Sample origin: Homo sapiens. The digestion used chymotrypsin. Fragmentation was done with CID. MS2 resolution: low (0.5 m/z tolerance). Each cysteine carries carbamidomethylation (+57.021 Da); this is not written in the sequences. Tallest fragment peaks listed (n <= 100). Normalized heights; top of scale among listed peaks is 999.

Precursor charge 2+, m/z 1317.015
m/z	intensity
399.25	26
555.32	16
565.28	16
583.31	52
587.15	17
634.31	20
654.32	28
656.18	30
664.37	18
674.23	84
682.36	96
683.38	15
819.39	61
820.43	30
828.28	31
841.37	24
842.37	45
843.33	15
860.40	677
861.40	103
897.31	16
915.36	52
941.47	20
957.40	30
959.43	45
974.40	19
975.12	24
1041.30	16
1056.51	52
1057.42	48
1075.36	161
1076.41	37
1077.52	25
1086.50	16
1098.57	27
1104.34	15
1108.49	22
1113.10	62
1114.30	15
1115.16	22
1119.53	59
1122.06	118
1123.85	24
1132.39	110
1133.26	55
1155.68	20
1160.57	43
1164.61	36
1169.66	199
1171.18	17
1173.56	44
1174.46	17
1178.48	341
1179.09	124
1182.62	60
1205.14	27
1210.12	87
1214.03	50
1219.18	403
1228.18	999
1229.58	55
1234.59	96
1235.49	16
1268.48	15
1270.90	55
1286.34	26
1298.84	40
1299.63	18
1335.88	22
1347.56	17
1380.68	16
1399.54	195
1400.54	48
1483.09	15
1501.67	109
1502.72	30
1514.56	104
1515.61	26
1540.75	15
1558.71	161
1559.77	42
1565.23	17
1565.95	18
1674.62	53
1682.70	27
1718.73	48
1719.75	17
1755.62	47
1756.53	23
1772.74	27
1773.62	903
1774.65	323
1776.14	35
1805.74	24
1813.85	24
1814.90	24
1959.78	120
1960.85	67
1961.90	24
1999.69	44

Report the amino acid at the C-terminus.
C, cysteine.

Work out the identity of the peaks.
y6 at 634.31; y8 +PE at 860.40; y9 +V at 959.43; y10 +C at 1119.53; y11 +D at 1234.59; y14 +PGL at 1501.67; y15 +G at 1558.71; y16 +C at 1718.73; y17 +S at 1805.74; y19 +PG at 1959.78; b4 at 587.15; b5 +S at 674.23; b7 +PG at 828.28; b8 +S at 915.36; b9 +C at 1075.36; b10 +G at 1132.39; b11 +P at 1229.58; b12 +G at 1286.34; b13 +L at 1399.54; b14 +D at 1514.56; b15 +C at 1674.62; b16 +V at 1773.62; b18 +PE at 1999.69; b21 2+ +GDA at 1122.06; b22 2+ +L at 1178.48; b23 2+ +V at 1228.18; y8-H2O at 842.37; b5-H2O at 656.18; b8-H2O at 897.31; b12-H2O at 1268.48; b16-H2O at 1755.62; b22-H2O 2+ at 1169.66; b23-H2O 2+ at 1219.18; a3 at 399.25; y8-H2O isotope at 843.33; y8 isotope at 861.40; b9 isotope at 1076.41; b10 isotope at 1133.26; y11 isotope at 1235.49; b13 isotope at 1400.54; y14 isotope at 1502.72; b14 isotope at 1515.61; y15 isotope at 1559.77; y16 isotope at 1719.75; b16-H2O isotope at 1756.53; b16 isotope at 1774.65; y19 isotope at 1960.85

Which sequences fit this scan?
HCECSPGSCGPGLDCVPEGDALVC
Estimated confidence: 0.99

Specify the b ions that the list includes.
b4, b5, b7, b8, b9, b10, b11, b12, b13, b14, b15, b16, b18, b21, b22 and b23.

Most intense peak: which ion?
The ion at m/z 1228.18 is b23 2+, corresponding to the first 23 residues (HCECSPGSCGPGLDCVPEGDALV), charge 2+.

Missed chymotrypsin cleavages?
Yes: after L13 and L22 (2 in all).

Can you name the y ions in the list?
y6, y8, y9, y10, y11, y14, y15, y16, y17 and y19.